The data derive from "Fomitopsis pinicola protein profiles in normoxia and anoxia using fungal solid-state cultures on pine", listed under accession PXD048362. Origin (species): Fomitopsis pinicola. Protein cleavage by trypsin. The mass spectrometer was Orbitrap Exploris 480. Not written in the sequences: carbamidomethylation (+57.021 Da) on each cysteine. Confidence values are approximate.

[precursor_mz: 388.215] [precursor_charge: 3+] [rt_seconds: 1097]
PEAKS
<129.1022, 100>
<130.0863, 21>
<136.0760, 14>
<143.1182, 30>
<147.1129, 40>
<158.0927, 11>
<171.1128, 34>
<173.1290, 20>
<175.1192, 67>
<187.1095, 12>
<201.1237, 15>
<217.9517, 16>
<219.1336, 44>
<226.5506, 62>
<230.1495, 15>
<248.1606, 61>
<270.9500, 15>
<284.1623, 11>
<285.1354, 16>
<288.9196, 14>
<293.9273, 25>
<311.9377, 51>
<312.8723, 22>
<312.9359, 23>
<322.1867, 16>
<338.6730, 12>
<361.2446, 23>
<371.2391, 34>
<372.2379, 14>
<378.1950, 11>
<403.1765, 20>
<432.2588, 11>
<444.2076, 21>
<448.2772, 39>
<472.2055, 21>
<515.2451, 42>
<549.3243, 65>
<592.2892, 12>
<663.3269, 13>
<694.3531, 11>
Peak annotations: 147.1129 [y1], 248.1606 [y2], 361.2446 [y3], 448.2772 [y4], 549.3243 [y5], 444.2076 [b4], 515.2451 [b5], 129.1022 [y1-H2O], 130.0863 [y1-NH3], 230.1495 [y2-H2O]
Sequence: AKEDAVTSLTK (prob. 0.99)
Chemical formula: C49H87N13O19; Theoretical neutral mass: 1161.6241 Da; Bond coverage: 7 of 10; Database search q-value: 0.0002; Stretches of unproven order: A1-D4